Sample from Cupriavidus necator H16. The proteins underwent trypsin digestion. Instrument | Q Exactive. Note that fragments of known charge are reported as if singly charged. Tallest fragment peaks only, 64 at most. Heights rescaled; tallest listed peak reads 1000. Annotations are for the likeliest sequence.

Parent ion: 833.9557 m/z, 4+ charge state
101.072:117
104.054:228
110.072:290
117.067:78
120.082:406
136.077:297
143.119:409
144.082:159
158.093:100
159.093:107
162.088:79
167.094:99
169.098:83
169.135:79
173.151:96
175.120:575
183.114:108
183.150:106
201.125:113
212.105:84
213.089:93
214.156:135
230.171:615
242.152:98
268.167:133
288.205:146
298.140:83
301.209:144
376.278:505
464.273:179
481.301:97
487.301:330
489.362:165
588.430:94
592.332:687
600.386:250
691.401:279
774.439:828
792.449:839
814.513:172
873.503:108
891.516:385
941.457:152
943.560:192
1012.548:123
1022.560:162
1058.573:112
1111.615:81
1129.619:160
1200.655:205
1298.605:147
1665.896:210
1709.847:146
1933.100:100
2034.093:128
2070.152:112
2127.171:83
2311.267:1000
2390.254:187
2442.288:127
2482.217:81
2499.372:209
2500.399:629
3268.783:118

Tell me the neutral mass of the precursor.
Neutral mass: 3331.794 Da; formula: (m/z − 1.00728) × 4.

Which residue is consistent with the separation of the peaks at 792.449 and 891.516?
They sit 99.067 apart, and that matches valine (V) (residue mass 99.068).

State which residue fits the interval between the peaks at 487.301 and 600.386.
Measured gap 113.085 versus residue mass 113.084: a match to leucine or isoleucine (L/I).

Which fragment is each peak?
101.072  Q immonium
104.054  M immonium
110.072  H immonium
120.082  F immonium
136.077  Y immonium
158.093  y1-NH3+
175.120  y1+
183.114  VT-H2O internal
201.125  VT internal
230.171  tag ion
242.152  VAA internal
288.205  y2+
301.209  b1+
464.273  b2+
487.301  y5+
592.332  b3+
600.386  y6+
691.401  b4+
774.439  b5-H2O+
792.449  b5+
814.513  y8+
873.503  b6-H2O+
891.516  b6+
943.560  y9+
1022.560  b7+
1058.573  y10+
1111.615  y11-H2O+
1129.619  y11+
1200.655  y12+
1933.100  y16+
2034.093  b14+
2070.152  y17+
2127.171  y18+
2311.267  y20+
2390.254  b18+
2442.288  y21+

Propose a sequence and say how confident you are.
[TMT6plex]-AYQVTVMPSGHK[TMT6plex]FEVAADETILGAALR 99%

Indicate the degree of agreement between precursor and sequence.
The error is -2.0 ppm, given a calculated m/z of 833.9574.